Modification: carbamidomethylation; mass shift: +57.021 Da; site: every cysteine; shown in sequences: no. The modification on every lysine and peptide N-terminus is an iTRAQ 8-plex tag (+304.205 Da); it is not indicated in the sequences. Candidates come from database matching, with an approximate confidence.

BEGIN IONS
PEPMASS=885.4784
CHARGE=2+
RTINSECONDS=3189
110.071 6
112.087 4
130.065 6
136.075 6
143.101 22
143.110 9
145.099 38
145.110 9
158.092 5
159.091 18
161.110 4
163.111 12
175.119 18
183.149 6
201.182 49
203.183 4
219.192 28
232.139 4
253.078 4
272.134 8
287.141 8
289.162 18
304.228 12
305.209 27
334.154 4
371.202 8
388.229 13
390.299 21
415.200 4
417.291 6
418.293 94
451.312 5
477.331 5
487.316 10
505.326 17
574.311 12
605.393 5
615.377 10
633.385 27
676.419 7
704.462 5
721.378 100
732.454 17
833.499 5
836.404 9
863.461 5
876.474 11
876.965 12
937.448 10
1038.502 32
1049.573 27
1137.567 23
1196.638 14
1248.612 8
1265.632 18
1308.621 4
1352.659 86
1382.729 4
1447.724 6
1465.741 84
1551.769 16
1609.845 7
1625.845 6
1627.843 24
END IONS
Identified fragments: 175.12 y1 +R, 232.14 y2 +G, 289.16 y3 +G, 388.23 y4 +V, 574.31 y5 +W, 721.38 y6 +F, 836.40 y7 +D, 937.45 y8 +T, 1038.50 y9 +T, 1137.57 y10 +V, 1265.63 y11 +Q, 1352.66 y12 +S, 418.29 b1 +L, 505.33 b2 +S, 633.39 b3 +Q, 732.45 b4 +V, 833.50 b5 +T, 1049.57 b7 +TD, 1196.64 b8 +F, 1382.73 b9 +W, 158.09 y1-NH3, 272.13 y3-NH3, 371.20 y4-NH3, 1248.61 y11-NH3, 487.32 b2-H2O, 615.38 b3-H2O, 390.30 a1, 477.33 a2, 605.39 a3, 704.46 a4, 876.47 precursor-H2O++, 876.97 precursor-NH3++, 334.15 internal FW, 112.09 immonium R-NH3, 159.09 immonium W
Hits: {"LSQVTTDFWVGGR": "firm"}
Modifications: only the fixed ones
Calculated mass: 1768.9415 Da
Error: +0.4 ppm
Explained intensity: 62%
Species: Penaeus vannamei
Measured neutral mass: 1768.942 Da
Order not shown by the fragments: none

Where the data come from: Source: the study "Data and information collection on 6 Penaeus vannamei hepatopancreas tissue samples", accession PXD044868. Taxon: Penaeus vannamei. Sample details: material: hepatopancreas; treatment: white spot syndrome virus infection; time: 12 h post infection. Digestion: trypsin. These spectra were measured on Q Exactive HF.